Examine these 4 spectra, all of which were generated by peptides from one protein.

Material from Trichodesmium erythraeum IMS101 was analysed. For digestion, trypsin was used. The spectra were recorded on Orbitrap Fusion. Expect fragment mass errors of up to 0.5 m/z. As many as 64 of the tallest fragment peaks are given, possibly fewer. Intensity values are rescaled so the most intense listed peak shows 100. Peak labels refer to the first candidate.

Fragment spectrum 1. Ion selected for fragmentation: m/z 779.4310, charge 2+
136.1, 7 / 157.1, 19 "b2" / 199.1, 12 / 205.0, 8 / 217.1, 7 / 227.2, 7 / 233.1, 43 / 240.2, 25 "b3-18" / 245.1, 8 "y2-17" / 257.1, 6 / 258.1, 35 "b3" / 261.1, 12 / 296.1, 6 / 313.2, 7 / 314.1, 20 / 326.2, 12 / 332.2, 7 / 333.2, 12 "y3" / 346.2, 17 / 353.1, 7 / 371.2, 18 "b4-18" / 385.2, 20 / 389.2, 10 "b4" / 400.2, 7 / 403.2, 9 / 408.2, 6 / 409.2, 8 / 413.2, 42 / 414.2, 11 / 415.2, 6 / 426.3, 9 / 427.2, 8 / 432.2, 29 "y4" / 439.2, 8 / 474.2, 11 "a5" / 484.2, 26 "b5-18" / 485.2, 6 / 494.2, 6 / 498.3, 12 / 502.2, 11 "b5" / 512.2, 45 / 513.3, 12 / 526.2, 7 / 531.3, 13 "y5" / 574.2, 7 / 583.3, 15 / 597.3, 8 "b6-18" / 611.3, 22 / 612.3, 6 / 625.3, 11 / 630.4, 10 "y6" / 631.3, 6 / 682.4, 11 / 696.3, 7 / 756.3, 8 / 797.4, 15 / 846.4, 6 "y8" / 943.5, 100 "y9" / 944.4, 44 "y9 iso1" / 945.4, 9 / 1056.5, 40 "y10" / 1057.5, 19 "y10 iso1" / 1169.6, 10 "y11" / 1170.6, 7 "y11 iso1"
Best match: GVTMLLPTDVVVADK
Posterior probability: 99%
Could also be: none close

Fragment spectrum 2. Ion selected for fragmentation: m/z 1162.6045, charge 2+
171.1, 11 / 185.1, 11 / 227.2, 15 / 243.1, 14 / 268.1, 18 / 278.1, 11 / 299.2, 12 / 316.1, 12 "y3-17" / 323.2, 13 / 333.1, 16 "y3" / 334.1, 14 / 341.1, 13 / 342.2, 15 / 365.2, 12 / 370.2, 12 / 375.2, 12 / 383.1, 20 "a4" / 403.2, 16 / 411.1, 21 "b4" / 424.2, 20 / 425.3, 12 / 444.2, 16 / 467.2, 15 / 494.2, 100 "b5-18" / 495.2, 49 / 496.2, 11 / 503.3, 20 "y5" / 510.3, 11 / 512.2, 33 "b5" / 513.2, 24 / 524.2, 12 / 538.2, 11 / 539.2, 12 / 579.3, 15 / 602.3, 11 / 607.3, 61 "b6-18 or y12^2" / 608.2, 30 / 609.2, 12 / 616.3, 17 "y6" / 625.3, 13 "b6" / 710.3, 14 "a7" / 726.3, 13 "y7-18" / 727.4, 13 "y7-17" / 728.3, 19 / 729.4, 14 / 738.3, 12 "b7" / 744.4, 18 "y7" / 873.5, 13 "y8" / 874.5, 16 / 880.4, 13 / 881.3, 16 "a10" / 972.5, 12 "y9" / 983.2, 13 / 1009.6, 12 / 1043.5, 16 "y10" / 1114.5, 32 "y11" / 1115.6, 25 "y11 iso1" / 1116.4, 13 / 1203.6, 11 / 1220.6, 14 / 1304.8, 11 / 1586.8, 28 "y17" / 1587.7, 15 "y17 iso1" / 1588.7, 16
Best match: [Gln->pyro-Glu]-QDAITIIGGGDSVAAVEQLGLGEK
Posterior probability: 99%
Could also be: none close

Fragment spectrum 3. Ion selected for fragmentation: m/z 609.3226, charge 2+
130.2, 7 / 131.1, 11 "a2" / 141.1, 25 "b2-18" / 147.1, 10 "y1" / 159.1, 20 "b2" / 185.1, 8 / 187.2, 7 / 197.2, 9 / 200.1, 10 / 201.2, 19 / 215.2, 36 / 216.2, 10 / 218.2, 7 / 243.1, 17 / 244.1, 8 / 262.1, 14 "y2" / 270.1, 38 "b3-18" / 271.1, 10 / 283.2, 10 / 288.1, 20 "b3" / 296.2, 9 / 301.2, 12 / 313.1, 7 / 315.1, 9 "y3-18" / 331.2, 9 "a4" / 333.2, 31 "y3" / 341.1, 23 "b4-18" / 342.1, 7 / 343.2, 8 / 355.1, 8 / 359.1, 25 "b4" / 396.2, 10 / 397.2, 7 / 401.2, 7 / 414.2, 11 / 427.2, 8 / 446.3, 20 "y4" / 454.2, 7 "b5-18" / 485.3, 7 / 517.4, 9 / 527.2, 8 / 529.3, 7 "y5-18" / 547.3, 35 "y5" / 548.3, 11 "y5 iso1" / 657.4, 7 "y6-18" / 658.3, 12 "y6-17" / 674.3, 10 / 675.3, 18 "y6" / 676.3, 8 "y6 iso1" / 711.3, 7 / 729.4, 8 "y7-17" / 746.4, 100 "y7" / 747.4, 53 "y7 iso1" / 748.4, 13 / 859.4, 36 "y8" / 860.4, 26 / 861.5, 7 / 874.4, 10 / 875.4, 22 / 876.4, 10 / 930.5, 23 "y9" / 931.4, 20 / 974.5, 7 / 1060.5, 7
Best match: GTEAIAQTLADK
Posterior probability: 99%
Could also be: none close

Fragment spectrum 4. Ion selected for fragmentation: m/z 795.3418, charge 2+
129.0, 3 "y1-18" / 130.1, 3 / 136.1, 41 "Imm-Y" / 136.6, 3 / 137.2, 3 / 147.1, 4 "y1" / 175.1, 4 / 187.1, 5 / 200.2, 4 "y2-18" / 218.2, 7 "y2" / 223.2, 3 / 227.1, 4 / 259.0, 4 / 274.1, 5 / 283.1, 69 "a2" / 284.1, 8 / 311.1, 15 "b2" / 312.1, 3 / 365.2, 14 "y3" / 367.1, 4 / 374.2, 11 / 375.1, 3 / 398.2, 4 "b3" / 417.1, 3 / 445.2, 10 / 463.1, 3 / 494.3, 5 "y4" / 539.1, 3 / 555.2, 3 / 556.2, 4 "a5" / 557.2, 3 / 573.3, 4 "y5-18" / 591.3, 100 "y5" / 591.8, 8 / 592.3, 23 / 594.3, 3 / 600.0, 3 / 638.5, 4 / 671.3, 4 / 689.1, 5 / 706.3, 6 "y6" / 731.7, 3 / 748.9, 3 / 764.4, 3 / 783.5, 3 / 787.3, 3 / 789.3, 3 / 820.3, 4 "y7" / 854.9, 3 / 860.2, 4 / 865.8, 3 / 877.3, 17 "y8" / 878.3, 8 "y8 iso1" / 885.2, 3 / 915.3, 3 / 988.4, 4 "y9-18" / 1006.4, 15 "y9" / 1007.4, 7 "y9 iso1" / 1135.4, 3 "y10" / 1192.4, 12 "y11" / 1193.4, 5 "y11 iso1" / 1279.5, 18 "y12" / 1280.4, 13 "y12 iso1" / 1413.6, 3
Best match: FYSGEEGNDPEFAK
Posterior probability: 99%
Could also be: none close

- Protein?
  Phosphoglycerate kinase (pgk, Q10Z46).

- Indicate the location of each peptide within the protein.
  FYSGEEGNDPEFAK (122-135), GVTMLLPTDVVVADK (261-275), GTEAIAQTLADK (334-345), QDAITIIGGGDSVAAVEQLGLGEK (346-369).

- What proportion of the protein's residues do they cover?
  They cover 16% of the protein, 65 of its 398 residues.